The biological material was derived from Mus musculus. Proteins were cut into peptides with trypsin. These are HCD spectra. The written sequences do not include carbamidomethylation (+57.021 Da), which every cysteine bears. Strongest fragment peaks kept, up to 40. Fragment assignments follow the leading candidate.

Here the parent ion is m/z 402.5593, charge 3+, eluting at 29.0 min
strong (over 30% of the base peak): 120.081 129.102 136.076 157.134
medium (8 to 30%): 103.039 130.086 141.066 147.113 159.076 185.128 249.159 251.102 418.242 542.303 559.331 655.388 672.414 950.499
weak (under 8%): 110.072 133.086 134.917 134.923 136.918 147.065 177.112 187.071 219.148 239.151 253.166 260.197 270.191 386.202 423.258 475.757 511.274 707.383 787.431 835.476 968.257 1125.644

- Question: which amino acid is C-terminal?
  K (lysine).

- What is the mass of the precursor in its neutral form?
  Evaluating 3 × (m/z − 1.00728) gives 1204.656 Da.

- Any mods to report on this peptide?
  No reportable modification.

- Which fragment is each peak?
  147.113 y1 +K
559.331 y4 +RQQ
672.414 y5 +I
835.476 y6 +Y
418.242 y6++
950.499 y7 +D
475.757 y7++
511.274 y8++ +A
185.128 b2 +AL
129.102 y1-H2O
130.086 y1-NH3
386.202 y3-NH3
542.303 y4-NH3
655.388 y5-NH3
157.134 a2
159.076 internal AD-CO
187.071 internal AD
270.191 internal IR
136.076 imm(Y)

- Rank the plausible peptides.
  ALADYIRQQK, probability 99%

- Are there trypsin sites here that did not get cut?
  The peptide has 1, after R7.

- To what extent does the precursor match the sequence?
  Calculated m/z 402.5594 implies an error of -0.3 ppm.